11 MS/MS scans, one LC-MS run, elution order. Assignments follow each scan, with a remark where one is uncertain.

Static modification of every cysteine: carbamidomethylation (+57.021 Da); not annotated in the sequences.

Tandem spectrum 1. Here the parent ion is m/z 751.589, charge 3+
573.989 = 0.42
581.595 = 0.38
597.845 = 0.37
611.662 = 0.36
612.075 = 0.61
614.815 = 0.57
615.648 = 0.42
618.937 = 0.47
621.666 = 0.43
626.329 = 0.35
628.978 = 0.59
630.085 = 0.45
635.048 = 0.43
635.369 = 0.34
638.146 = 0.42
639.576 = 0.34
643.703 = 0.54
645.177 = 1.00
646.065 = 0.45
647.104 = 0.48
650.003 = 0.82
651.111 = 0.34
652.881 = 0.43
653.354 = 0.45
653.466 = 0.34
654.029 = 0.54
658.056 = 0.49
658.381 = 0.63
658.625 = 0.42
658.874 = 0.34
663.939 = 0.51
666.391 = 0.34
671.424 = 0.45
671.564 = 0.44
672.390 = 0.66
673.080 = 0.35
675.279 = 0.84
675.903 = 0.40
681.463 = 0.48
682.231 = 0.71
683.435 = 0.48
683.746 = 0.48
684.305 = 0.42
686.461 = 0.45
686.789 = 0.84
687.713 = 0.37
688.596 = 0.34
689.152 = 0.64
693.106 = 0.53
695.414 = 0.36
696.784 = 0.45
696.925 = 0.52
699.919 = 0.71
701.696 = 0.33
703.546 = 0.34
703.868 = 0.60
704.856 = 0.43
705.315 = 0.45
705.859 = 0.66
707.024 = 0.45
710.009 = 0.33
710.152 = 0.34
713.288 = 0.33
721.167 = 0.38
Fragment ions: none
Putative IDs: unassigned

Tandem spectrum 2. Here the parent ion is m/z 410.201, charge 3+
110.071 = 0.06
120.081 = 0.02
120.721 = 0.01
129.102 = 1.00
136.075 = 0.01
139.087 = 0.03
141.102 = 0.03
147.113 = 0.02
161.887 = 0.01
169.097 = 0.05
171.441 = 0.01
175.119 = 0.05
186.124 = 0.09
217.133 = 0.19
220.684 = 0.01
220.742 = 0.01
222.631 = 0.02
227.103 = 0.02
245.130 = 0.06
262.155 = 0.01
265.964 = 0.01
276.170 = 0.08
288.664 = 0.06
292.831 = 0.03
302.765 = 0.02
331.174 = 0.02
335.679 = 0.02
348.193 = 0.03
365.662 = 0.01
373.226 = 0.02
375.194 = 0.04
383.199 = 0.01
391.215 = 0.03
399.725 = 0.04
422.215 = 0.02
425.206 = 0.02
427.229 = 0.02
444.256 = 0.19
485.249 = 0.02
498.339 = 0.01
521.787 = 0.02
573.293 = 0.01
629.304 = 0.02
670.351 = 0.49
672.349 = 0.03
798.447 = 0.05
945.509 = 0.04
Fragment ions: none
Putative IDs: none found

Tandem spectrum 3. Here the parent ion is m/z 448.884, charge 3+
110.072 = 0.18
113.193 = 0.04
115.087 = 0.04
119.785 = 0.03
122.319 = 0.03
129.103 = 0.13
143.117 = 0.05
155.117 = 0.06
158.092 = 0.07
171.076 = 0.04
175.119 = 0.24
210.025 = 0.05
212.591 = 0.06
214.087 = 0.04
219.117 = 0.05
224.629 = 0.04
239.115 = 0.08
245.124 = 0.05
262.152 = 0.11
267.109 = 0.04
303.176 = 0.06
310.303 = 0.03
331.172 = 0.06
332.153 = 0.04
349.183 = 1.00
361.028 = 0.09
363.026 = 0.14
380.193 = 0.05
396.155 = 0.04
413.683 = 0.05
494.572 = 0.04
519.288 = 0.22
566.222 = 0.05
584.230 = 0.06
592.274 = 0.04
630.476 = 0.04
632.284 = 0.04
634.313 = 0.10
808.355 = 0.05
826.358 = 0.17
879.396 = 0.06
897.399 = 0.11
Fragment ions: 175.119 -> y1 +R; 262.152 -> y2 +S; 349.183 -> y3 +S; 224.629 -> y4^2 +V; 519.288 -> y5 +A; 634.313 -> y6 +D; 380.193 -> b3 +IEH; 826.358 -> b7; 413.683 -> b7^2; 897.399 -> b8 +A; 158.092 -> y1-NH3; 245.124 -> y2-NH3; 331.172 -> y3-H2O; 332.153 -> y3-NH3; 592.274 -> b5-H2O; 808.355 -> b7-H2O; 239.115 -> HT internal; 267.109 -> EH internal; 110.072 -> imm H
Putative IDs:
- IEHTETDAVSSR - 0.99

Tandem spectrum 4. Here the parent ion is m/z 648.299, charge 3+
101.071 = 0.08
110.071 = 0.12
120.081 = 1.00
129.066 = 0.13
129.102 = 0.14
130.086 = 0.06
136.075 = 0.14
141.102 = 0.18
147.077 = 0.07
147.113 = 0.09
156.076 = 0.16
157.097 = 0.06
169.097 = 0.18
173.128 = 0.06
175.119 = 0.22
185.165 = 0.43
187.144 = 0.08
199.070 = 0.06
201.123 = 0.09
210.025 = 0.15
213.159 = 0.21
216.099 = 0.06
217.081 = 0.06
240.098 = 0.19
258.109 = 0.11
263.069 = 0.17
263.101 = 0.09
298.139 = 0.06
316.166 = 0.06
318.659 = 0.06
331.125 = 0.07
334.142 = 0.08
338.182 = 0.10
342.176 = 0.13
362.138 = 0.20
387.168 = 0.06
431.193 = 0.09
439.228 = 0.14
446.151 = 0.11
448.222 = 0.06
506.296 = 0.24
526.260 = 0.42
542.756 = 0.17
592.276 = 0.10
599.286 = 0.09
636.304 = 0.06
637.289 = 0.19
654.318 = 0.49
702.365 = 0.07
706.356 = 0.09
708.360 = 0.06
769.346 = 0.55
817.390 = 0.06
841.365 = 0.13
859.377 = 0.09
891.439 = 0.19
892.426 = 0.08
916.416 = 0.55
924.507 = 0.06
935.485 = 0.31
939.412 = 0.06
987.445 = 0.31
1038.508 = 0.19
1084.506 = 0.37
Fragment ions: 175.119 -> y1 +R; 338.182 -> y2 +Y; 439.228 -> y3 +T; 526.260 -> y4 +S; 654.318 -> y5 +Q; 769.346 -> y6 +D; 916.416 -> y7 +F; 987.445 -> y8 +A; 1084.506 -> y9 +P; 542.756 -> y9^2; 213.159 -> b2 +VL; 859.377 -> b8; 636.304 -> y5-H2O; 637.289 -> y5-NH3; 318.659 -> y5-H2O^2; 841.365 -> b8-H2O; 185.165 -> a2; 141.102 -> PA-CO internal; 169.097 -> PA internal; 199.070 -> DT-H2O internal; 216.099 -> TN internal; 217.081 -> DT internal; 263.101 -> FD internal; 316.166 -> PAF internal; 331.125 -> DTN internal; 431.193 -> PAFD internal; 446.151 -> DTND internal; 101.071 -> imm Q; 120.081 -> imm F; 136.075 -> imm Y
Putative IDs:
- VLDTNDNSPAFDQSTYR - 0.99

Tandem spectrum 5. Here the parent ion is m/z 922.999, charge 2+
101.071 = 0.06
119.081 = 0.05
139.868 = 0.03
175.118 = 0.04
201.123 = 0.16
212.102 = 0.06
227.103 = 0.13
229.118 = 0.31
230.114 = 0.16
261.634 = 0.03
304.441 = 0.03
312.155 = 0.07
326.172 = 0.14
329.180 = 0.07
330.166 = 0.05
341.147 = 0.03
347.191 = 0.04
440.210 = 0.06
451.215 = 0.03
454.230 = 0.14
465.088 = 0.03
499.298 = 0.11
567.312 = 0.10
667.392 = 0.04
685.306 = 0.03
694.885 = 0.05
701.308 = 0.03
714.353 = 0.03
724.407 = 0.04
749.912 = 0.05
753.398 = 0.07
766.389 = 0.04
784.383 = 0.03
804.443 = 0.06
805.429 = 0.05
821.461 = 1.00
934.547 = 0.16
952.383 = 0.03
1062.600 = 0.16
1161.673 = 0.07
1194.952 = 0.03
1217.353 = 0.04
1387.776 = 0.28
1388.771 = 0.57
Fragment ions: 175.118 -> y1 +R; 499.298 -> y4 +PNI; 667.392 -> y6 +PA; 724.407 -> y7 +G; 821.461 -> y8 +P; 934.547 -> y9 +L; 1062.600 -> y10 +Q; 1161.673 -> y11 +V; 1387.776 -> y13 +PE; 229.118 -> b2 +VE; 330.166 -> b3 +T; 804.443 -> y8-NH3; 312.155 -> b3-H2O; 440.210 -> b4-H2O; 201.123 -> a2; 212.102 -> PN internal; 227.103 -> PE internal; 230.114 -> TQ internal; 326.172 -> PEV internal; 454.230 -> QPEV internal; 567.312 -> PEVQL internal; 101.071 -> imm Q
Putative IDs:
- VETQPEVQLPGPAPNIR - 0.99

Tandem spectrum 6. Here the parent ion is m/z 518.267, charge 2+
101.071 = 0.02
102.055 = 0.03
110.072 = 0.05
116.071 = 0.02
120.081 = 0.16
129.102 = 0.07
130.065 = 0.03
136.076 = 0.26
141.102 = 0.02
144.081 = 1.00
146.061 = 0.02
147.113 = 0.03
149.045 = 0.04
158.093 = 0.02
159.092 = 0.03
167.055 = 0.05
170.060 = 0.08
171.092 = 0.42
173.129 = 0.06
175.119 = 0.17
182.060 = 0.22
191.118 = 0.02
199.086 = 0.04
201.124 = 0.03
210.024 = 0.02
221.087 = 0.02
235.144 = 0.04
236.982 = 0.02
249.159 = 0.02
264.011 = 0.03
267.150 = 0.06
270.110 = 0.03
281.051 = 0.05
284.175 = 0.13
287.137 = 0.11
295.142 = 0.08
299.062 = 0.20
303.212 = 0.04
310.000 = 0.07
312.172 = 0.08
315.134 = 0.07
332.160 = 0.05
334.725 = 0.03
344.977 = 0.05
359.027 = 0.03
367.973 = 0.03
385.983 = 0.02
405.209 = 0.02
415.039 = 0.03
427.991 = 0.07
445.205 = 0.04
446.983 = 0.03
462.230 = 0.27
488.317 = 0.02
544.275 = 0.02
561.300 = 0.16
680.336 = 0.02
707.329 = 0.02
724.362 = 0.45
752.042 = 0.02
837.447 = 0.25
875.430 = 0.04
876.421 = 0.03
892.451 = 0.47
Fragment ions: none
Putative IDs: no peptide assigned

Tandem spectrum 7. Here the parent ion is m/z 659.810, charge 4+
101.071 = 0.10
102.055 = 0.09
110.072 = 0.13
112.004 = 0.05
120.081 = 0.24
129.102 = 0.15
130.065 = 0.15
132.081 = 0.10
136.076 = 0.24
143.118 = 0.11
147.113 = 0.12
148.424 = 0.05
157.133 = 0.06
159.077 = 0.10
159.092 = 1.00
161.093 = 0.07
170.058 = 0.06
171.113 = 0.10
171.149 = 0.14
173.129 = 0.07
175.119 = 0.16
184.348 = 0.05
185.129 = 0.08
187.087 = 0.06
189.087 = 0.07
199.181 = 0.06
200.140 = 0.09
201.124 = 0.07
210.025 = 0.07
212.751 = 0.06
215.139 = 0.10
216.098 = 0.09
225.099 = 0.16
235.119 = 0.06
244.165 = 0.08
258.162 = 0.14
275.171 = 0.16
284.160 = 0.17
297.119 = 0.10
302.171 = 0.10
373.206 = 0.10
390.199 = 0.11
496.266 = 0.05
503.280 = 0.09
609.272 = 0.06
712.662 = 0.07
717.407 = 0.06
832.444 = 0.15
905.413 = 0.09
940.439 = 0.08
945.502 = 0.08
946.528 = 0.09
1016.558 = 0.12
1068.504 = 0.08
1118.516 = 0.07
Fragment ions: none
Putative IDs: no reliable match

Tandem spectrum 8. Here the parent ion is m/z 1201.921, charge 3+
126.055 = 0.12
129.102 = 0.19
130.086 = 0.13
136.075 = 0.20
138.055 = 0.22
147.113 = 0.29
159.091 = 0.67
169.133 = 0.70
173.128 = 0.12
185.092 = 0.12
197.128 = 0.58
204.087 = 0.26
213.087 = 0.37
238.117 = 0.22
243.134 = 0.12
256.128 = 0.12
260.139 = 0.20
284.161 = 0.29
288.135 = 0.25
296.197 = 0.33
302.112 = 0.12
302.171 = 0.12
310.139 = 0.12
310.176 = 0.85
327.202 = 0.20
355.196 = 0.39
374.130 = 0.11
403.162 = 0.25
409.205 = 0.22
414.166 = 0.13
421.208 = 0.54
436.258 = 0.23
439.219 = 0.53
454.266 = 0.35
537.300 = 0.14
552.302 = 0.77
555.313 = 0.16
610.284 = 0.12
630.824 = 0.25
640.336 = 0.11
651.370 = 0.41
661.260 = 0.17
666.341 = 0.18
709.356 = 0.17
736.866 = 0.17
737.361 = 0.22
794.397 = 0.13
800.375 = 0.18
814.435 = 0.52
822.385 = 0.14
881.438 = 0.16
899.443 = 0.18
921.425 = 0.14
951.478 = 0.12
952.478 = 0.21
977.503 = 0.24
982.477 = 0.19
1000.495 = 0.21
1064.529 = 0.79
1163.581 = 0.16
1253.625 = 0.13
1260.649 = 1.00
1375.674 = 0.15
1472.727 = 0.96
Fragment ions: none
Putative IDs: not identified

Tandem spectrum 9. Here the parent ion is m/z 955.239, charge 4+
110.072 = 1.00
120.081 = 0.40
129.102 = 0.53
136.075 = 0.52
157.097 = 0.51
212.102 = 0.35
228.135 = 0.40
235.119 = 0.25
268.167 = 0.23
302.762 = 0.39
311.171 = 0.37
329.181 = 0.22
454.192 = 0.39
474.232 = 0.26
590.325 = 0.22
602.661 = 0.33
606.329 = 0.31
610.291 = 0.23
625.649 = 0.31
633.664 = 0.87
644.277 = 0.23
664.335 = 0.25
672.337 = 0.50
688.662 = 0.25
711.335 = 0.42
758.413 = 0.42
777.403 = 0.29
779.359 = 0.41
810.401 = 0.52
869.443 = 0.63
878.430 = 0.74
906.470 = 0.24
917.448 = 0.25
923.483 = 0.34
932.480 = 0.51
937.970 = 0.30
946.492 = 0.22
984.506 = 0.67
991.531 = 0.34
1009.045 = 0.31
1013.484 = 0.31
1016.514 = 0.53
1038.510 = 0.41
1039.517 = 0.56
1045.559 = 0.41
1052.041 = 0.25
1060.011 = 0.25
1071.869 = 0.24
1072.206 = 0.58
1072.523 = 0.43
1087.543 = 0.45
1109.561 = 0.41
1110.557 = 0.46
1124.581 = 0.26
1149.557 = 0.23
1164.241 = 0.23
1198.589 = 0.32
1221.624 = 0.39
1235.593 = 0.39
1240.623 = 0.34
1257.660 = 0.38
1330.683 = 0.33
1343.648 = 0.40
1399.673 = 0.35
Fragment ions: none
Putative IDs: no confident match

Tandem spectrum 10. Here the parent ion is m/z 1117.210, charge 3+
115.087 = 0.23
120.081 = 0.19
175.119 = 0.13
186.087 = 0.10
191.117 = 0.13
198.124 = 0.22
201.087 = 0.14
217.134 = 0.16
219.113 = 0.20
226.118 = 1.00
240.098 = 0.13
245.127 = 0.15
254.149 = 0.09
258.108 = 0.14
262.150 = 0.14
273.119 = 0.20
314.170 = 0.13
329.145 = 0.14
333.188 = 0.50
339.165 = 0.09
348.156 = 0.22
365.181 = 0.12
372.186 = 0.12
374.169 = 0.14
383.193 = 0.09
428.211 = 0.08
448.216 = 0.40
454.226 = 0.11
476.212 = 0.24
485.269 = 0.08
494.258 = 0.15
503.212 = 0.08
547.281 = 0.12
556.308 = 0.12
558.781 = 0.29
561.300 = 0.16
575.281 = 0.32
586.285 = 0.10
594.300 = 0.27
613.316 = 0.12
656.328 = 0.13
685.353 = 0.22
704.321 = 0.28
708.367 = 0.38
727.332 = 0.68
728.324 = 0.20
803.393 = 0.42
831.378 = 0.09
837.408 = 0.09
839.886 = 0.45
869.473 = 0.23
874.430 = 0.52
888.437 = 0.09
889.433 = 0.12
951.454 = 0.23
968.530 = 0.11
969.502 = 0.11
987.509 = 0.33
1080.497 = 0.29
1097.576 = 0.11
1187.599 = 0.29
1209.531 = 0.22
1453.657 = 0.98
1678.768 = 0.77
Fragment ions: 175.119 -> y1 +R; 262.150 -> y2 +S; 333.188 -> y3 +A; 448.216 -> y4 +D; 561.300 -> y5 +I; 708.367 -> y6 +F; 837.408 -> y7 +E; 951.454 -> y8 +N; 1080.497 -> y9 +E; 1209.531 -> y10 +E; 1453.657 -> y12 +PF; 727.332 -> y12^2; 1678.768 -> y14 +PQ; 839.886 -> y14^2; 889.433 -> y15^2 +V; 219.113 -> b2 +FA; 348.156 -> b3 +E; 476.212 -> b4 +Q; 575.281 -> b5 +V; 704.321 -> b6 +E; 803.393 -> b7 +V; 874.430 -> b8 +A; 987.509 -> b9 +I; 1187.599 -> b11 +EA; 245.127 -> y2-NH3; 831.378 -> y14-NH3^2; 969.502 -> b9-H2O; 191.117 -> a2; 186.087 -> AN internal; 198.124 -> PQ-CO internal; 201.087 -> AE internal; 226.118 -> PQ internal; 240.098 -> EQ-H2O internal; 258.108 -> EQ internal; 273.119 -> SAN internal; 314.170 -> AIE internal; 329.145 -> AEQ internal; 372.186 -> SANV internal; 374.169 -> PFE internal; 428.211 -> AEQV internal; 503.212 -> PFEE internal; 728.324 -> PQPFEE internal; 120.081 -> imm F
Putative IDs:
- FAEQVEVAIEALSANVPQPFEENEFIDASR - 0.99

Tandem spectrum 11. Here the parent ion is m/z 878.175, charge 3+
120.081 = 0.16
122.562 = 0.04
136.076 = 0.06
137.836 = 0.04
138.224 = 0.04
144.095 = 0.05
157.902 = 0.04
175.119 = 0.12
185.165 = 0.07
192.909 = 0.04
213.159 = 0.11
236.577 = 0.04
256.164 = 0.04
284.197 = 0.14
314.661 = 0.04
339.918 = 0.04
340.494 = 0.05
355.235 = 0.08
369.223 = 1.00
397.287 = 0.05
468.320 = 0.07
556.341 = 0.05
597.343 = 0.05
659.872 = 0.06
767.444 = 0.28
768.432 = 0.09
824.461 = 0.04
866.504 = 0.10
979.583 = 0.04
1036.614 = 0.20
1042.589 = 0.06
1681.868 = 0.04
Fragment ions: 175.119 -> y1 +R; 369.223 -> y3 +PP; 597.343 -> y5 +ID; 767.444 -> y7 +GI; 866.504 -> y8 +V; 979.583 -> y9 +L; 1036.614 -> y10 +G; 213.159 -> b2 +VL; 284.197 -> b3 +A; 397.287 -> b4 +L; 468.320 -> b5 +A; 824.461 -> b9; 185.165 -> a2; 256.164 -> ALA internal; 120.081 -> imm F
Putative IDs:
- VLALASGPDLGQLTFLGLVGIIDPPR - 0.90

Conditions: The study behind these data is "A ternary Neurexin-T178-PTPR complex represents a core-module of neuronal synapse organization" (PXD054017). The study covers Mus musculus and Rattus norvegicus. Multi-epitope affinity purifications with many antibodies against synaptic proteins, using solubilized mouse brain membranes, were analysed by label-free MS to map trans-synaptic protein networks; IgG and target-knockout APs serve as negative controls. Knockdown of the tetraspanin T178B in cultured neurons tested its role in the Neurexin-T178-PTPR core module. Peptides were generated by digestion with trypsin.